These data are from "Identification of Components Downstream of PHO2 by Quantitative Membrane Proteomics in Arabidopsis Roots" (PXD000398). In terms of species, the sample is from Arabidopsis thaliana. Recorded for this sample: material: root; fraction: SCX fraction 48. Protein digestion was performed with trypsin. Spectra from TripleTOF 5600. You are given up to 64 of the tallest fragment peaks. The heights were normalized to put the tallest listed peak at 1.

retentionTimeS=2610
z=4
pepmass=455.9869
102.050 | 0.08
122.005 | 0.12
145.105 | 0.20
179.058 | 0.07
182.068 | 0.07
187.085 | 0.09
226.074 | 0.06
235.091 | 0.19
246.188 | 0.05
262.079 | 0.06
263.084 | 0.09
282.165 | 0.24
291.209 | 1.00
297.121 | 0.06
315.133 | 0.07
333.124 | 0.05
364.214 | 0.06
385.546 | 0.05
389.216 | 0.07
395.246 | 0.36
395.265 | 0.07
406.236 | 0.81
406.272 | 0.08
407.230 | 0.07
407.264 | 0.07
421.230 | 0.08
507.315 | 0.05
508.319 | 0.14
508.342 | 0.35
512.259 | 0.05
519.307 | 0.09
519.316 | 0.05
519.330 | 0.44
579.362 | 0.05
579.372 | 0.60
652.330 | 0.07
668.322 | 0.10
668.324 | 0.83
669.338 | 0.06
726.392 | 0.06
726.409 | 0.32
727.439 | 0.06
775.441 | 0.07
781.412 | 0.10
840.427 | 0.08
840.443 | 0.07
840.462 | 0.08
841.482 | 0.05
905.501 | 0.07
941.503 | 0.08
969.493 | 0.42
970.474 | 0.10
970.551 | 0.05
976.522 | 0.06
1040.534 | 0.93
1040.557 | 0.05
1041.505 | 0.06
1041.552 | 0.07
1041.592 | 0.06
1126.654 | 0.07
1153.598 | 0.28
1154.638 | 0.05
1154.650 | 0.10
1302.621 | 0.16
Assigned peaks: 282.165 b1 | 291.209 y1 | 333.124 internal AM[+15.9949]N | 389.216 y2-NH3 | 395.246 b2 | 406.236 y2 | 508.342 b3 | 512.259 b8-NH3++ | 519.330 y3 | 579.372 b4 | 668.322 y4 | 726.409 b5 | 781.412 y5 | 840.443 b6 | 905.501 b7-CH4SO | 941.503 a7 | 969.493 b7 | 1040.534 b8 | 1153.598 b9 | 1302.621 b10
Hits:
* [+144.1021]-HLLAM[+15.9949]NEAIC[+45.9877]IDK[+144.1021]	0.99
PTMs: an iTRAQ 4-plex tag on the N-terminus, oxidation on M5, methylthio (MMTS) blocking on C10 and an iTRAQ 4-plex tag on K13; Elemental formula: C72[13C]6H133N19[15N]2O22S3; Theoretical neutral mass: 1819.9238 Da; Precursor mass error: -2.9 ppm; Share of listed intensity explained: 61%; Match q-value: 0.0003; Neutral mass: 1819.918 Da